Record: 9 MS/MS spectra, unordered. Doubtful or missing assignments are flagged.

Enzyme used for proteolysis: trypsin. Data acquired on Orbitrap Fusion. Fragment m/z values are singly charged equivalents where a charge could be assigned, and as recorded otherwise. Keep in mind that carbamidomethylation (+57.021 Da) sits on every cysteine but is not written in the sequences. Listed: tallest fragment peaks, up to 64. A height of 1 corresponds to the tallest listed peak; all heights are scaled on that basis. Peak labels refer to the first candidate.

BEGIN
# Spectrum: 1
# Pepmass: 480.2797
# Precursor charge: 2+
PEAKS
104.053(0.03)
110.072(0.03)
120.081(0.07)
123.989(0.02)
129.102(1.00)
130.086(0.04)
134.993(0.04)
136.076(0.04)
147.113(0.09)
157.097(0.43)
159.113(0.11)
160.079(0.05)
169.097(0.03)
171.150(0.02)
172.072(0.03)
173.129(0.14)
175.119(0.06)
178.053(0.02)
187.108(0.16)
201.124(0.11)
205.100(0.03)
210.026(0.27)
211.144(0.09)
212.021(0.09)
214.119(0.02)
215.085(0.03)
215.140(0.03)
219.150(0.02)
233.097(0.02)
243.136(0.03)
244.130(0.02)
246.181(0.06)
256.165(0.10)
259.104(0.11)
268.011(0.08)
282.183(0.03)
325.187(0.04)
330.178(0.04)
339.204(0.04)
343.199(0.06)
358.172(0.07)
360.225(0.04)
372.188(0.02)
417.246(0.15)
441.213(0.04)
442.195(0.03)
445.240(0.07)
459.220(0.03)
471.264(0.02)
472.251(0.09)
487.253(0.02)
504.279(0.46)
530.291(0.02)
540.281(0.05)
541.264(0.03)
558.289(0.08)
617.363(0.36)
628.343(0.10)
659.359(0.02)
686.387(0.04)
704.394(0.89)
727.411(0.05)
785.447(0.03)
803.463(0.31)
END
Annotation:
129.10 a2
130.09 y1-NH3
147.11 y1
157.10 b2
159.11 int. VS-CO
169.10 int. VS-H2O
172.07 int. GN
173.13 int. SL-CO
187.11 int. VS
201.12 int. SL
214.12 int. NV
244.13 y5-NH3++
246.18 y2
256.17 b3
259.10 int. SGN
325.19 b4-H2O
343.20 b4
358.17 int. SGNV
360.23 y3
372.19 int. LSGN
417.25 y4
487.25 y5-NH3
504.28 y5
617.36 y6
686.39 y7-H2O
704.39 y7
785.45 y8-H2O
803.46 y8
Sequences that fit:
1. GVVSLSGNVK [high]
Share of listed intensity explained: 74%
Cleavages seen: 8 of 9
Neutral mass: 958.545 Da

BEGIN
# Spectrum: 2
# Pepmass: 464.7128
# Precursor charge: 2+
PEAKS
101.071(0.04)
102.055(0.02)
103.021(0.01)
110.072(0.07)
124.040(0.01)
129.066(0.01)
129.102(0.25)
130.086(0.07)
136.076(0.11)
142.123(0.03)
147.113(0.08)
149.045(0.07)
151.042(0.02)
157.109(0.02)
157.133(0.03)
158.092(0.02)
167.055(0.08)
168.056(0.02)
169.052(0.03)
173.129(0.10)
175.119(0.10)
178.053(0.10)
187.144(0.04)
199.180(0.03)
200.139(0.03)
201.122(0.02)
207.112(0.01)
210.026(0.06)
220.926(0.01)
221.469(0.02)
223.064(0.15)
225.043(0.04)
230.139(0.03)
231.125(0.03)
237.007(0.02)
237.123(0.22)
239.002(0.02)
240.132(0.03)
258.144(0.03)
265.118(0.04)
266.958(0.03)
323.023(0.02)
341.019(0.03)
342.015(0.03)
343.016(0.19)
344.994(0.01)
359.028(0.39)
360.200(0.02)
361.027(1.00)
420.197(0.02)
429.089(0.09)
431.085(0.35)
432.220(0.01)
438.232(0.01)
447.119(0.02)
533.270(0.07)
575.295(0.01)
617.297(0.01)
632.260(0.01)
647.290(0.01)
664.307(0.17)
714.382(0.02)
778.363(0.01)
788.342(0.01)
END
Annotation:
101.07 Q immonium
102.06 E immonium
136.08 Y immonium
157.11 y1-H2O
158.09 y1-NH3
175.12 y1
237.12 a2
265.12 b2
432.22 y3
533.27 y4
664.31 y5
Sequences that fit:
1. TYMTQER [fairly high]
Share of listed intensity explained: 18%
Cleavages seen: 4 of 6
Neutral mass: 927.411 Da

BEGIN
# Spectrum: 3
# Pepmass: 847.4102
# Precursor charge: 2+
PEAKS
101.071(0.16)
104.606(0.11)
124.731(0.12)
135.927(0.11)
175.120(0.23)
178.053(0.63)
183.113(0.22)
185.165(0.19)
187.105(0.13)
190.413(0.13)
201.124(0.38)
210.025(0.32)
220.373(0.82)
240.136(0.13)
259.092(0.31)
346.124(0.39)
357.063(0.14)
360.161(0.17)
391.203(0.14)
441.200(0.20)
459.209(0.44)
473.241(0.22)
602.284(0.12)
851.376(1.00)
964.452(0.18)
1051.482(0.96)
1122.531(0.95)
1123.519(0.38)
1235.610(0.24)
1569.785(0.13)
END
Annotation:
175.12 y1
183.11 b2-H2O
201.12 b2
259.09 int. EE
346.12 int. SEE
441.20 b4-H2O
459.21 b4
851.38 y7
964.45 y8
1051.48 y9
1122.53 y10
1235.61 y11
Sequences that fit:
1. LSEEIASLSTEETER [high]
Share of listed intensity explained: 57%
Cleavages seen: 7 of 14
Neutral mass: 1692.806 Da

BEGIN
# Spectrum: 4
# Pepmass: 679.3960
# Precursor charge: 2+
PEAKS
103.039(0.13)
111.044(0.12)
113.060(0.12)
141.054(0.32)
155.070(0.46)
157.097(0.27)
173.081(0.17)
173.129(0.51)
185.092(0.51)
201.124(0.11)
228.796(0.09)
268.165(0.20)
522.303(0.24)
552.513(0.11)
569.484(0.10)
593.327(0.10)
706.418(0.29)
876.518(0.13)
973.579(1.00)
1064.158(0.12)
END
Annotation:
157.10 int. PS-CO
173.13 a2
185.09 int. PS
201.12 b2
268.17 int. PGL
522.30 y4
706.42 y6
876.52 y8
973.58 y9
Sequences that fit:
1. SLPSPGLLAYIAR [fairly high]
Share of listed intensity explained: 64%
Cleavages seen: 5 of 12
Neutral mass: 1356.777 Da

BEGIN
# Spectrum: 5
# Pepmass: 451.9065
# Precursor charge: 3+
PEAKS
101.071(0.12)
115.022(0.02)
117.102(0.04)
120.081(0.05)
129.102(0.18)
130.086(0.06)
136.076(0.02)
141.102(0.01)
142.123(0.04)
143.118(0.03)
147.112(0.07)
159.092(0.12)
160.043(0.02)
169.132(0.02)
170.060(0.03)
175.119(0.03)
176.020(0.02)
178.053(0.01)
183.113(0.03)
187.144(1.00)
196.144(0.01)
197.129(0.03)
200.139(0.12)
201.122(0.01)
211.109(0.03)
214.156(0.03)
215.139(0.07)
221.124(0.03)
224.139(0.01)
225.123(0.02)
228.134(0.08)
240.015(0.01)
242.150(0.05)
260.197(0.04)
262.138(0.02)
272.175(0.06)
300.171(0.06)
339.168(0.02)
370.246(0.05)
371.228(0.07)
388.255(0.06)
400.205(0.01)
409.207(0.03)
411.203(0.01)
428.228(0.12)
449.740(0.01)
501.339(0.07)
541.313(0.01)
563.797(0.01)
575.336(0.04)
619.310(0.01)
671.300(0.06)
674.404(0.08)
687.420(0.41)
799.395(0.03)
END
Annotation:
101.07 Q immonium
120.08 F immonium
129.10 y1-H2O
130.09 y1-NH3
147.11 y1
200.14 a2
211.11 b2-NH3
228.13 b2
262.14 y2
400.21 y6++
409.21 y3
449.74 y7++
563.80 y9++
619.31 y10-NH3++
671.30 y5
799.40 y6
Sequences that fit:
1. VQLDVKFDFDK [high]
Share of listed intensity explained: 24%
Cleavages seen: 7 of 10
Neutral mass: 1352.698 Da

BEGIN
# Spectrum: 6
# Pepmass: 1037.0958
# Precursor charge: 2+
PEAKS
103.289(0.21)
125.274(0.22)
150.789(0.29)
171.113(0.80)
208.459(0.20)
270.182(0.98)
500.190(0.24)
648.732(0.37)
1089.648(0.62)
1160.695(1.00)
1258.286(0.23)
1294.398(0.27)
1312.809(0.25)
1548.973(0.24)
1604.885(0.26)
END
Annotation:
171.11 b2
270.18 b3
1089.65 y9
1160.70 y10
Sequences that fit:
1. VAVISNETVAPLYLETLLK [low]
Neutral mass: 2072.177 Da

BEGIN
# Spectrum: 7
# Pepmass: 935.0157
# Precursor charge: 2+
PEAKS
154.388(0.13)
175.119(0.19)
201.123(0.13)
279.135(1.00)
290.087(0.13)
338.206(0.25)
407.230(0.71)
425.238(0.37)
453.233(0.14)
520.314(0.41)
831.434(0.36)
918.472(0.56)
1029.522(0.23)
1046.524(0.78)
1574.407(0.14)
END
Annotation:
175.12 y1
201.12 int. IS
338.21 b3
407.23 b4-H2O
425.24 b4
520.31 b5-H2O
831.43 y7
918.47 y8
1029.52 y9-NH3
1046.52 y9
Sequences that fit:
1. (-17.03)-QIISLATIQSPLGNQFR [fairly high]
Share of listed intensity explained: 72%
Cleavages seen: 6 of 16
Neutral mass: 1868.017 Da

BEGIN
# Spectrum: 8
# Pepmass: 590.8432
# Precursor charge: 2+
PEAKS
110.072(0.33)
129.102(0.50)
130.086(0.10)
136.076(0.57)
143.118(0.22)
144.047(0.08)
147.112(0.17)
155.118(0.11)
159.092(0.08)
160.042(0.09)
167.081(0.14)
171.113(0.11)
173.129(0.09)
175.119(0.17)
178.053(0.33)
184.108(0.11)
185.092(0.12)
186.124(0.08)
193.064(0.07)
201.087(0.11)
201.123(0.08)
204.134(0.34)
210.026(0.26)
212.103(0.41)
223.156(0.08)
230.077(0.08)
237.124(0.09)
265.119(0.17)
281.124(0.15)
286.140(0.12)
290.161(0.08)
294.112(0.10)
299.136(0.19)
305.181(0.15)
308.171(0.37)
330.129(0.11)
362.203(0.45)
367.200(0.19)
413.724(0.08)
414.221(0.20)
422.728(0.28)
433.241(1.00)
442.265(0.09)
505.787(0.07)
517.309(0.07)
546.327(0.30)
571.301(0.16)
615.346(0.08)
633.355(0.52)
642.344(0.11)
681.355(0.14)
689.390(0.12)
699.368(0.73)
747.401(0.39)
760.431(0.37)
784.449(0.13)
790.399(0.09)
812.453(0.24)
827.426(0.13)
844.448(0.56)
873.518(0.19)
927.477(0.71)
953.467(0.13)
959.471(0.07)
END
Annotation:
110.07 H immonium
143.12 a2
171.11 b2
175.12 y1
290.16 b3-H2O
308.17 b3
505.79 y10++
615.35 y6-NH3
689.39 y7
760.43 y8
873.52 y9
Sequences that fit:
1. GLHIAGSIVGTR [fairly high]
Share of listed intensity explained: 15%
Cleavages seen: 5 of 11
Neutral mass: 1179.672 Da

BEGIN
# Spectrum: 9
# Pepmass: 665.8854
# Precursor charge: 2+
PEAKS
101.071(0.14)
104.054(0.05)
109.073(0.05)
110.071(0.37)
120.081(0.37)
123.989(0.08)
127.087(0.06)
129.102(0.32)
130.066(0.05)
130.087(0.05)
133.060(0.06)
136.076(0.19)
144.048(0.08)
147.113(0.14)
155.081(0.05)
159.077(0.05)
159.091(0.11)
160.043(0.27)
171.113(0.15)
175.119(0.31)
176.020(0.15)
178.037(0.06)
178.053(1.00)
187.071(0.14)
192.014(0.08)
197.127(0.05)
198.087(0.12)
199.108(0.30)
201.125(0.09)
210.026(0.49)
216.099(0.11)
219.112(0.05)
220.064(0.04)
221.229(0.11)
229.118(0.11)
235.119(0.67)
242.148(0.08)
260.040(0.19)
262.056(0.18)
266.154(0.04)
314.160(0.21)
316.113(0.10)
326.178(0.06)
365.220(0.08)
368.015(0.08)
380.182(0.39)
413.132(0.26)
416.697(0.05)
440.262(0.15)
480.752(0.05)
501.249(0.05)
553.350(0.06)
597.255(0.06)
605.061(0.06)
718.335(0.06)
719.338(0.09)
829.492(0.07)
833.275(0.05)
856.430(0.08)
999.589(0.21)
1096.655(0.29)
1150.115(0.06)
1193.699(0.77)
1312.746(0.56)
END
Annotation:
110.07 H immonium
136.08 Y immonium
175.12 y1
235.12 b2
314.16 b3-H2O
326.18 y3-NH3
365.22 int. PPAV
440.26 y4
553.35 y5
829.49 y7
999.59 y9
1096.66 y10
1193.70 y11
Sequences that fit:
1. HPPAVYLLPPAR [high]
Share of listed intensity explained: 31%
Cleavages seen: 7 of 11
Neutral mass: 1329.756 Da